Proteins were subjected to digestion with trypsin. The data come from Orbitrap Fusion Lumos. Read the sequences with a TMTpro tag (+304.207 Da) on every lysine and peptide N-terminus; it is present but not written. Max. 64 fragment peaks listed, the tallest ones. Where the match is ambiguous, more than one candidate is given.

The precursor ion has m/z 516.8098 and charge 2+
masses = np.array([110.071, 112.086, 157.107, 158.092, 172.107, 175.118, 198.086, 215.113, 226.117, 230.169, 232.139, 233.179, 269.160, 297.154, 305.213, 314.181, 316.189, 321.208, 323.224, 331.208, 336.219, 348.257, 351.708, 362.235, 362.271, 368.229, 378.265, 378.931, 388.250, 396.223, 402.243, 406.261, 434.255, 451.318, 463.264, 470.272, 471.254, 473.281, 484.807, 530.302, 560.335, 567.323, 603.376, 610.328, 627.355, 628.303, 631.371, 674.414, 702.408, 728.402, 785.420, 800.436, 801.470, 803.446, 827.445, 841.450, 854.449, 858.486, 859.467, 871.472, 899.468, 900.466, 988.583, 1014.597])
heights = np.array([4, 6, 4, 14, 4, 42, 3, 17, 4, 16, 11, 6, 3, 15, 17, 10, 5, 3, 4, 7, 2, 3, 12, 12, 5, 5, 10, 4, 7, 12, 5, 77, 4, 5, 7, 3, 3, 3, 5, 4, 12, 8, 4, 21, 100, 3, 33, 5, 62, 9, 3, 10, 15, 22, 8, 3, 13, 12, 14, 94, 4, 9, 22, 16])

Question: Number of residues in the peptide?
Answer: The peptide has 8 residues.

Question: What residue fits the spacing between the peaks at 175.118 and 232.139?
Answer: The interval measures 57.021 and matches glycine (G), residue mass 57.021.

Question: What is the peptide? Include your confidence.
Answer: TPGAAVGR
Estimated confidence: 99%

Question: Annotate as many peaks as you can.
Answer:
112.086  immonium R-NH3
157.107  y1-H2O
158.092  y1-NH3
175.118  y1
215.113  y2-NH3
226.117  internal PGA
232.139  y2
297.154  internal PGAA
305.213  intact tag
314.181  y7++
331.208  y3
378.265  a1
396.223  internal PGAAV
402.243  y4
406.261  b1
473.281  y5
530.302  y6
560.335  b3
603.376  a4
610.328  y7-NH3
627.355  y7
631.371  b4
674.414  a5
702.408  b5
801.470  b6

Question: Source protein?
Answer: Filamin-binding LIM protein 1 (Fblim1, Q71FD7), residues 50 to 57.

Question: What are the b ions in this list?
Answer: b1, b3, b4, b5 and b6.

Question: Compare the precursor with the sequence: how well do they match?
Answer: The mass error is +0.2 ppm, as the calculated m/z is 516.8097.